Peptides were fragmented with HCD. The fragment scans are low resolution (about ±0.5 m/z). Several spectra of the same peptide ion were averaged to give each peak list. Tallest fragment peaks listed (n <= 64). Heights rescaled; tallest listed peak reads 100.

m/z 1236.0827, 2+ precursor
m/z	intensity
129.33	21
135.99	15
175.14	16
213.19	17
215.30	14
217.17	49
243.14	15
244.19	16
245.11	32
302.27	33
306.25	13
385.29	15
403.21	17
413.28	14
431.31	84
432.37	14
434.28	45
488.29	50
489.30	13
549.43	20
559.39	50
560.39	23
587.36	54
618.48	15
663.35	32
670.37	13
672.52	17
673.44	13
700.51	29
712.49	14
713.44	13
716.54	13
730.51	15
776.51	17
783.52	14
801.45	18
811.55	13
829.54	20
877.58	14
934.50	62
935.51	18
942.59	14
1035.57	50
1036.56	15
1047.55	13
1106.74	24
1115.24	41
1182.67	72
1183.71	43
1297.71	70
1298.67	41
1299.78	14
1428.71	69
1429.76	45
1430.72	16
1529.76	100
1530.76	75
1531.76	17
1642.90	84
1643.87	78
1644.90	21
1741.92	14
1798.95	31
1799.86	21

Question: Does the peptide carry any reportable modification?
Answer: No, none.

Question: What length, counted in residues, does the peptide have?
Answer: It contains 22 residues.

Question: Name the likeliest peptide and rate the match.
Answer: ELPFGEGVLTMDFTGTLNDQMR
P(correct): 0.99

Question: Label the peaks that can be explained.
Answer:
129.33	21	?
135.99	15	?
175.14	16	y1+
213.19	17	?
215.30	14	a2+
217.17	49	?
243.14	15	b2+
244.19	16	?
245.11	32	?
302.27	33	?
306.25	13	y2+
385.29	15	?
403.21	17	?
413.28	14	?
431.31	84	?
432.37	14	?
434.28	45	y3+
488.29	50	?
489.30	13	?
549.43	20	y4+
559.39	50	?
560.39	23	?
587.36	54	?
618.48	15	?
663.35	32	y5+
670.37	13	?
672.52	17	?
673.44	13	b6+
700.51	29	?
712.49	14	b7-H2O+
713.44	13	?
716.54	13	?
730.51	15	b7+
776.51	17	y6+
783.52	14	?
801.45	18	a8+
811.55	13	b8-H2O+
829.54	20	b8+
877.58	14	y7+
934.50	62	y8+
935.51	18	y8+ isotope
942.59	14	b9+
1035.57	50	y9+
1036.56	15	y9+ isotope
1047.55	13	?
1106.74	24	?
1115.24	41	y20++
1182.67	72	y10+
1183.71	43	y10+ isotope
1297.71	70	y11+
1298.67	41	y11+ isotope
1299.78	14	?
1428.71	69	y12+
1429.76	45	y12+ isotope
1430.72	16	?
1529.76	100	y13+
1530.76	75	y13+ isotope
1531.76	17	?
1642.90	84	y14+
1643.87	78	y14+ isotope
1644.90	21	?
1741.92	14	y15+
1798.95	31	y16+
1799.86	21	y16+ isotope

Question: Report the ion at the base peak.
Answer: The peak at m/z 1529.76 is assigned to y13+, which represents the last 13 residues (TMDFTGTLNDQMR), charge 1+.

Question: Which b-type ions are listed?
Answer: b2, b6, b7, b8 and b9.

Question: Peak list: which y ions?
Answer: y1, y2, y3, y4, y5, y6, y7, y8, y9, y10, y11, y12, y13, y14, y15, y16 and y20.